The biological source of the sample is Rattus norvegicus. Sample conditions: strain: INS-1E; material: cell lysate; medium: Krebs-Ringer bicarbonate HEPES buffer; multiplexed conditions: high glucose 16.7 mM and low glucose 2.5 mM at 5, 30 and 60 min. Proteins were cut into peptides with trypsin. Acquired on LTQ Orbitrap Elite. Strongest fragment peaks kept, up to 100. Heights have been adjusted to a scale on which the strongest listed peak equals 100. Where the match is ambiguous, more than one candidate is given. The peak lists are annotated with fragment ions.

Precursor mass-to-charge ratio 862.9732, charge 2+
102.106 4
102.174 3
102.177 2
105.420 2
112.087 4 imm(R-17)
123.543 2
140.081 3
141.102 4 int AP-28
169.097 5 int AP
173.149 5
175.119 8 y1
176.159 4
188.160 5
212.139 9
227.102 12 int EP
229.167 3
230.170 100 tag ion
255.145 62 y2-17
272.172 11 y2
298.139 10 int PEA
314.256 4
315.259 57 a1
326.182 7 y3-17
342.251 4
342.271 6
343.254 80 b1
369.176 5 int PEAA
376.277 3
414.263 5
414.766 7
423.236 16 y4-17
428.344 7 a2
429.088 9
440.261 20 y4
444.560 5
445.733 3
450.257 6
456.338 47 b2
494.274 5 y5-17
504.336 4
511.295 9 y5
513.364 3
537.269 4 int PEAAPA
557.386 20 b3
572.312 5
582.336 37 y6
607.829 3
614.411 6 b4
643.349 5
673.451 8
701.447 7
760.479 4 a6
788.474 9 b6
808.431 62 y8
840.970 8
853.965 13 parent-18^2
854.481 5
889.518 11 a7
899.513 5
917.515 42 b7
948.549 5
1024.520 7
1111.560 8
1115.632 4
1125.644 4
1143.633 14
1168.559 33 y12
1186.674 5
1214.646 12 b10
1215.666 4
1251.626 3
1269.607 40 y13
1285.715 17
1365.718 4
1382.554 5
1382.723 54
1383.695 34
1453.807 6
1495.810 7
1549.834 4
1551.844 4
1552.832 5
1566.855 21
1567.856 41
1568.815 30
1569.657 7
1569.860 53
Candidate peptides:
- [+229.1629]-ILTGSSEPEAAPAPR (confidence 99%)
Formula: C72[13C]4H126N19[15N]O25
Theoretical neutral mass: 1723.9308 Da
Precursor mass error: +0.6 ppm
Matched intensity: 61%
Protein: ProSAAS (Pcsk1n, Q9QXU9)
Neutral mass: 1723.932 Da
Order not fixed by the main ion series: P8-E9, P12-A13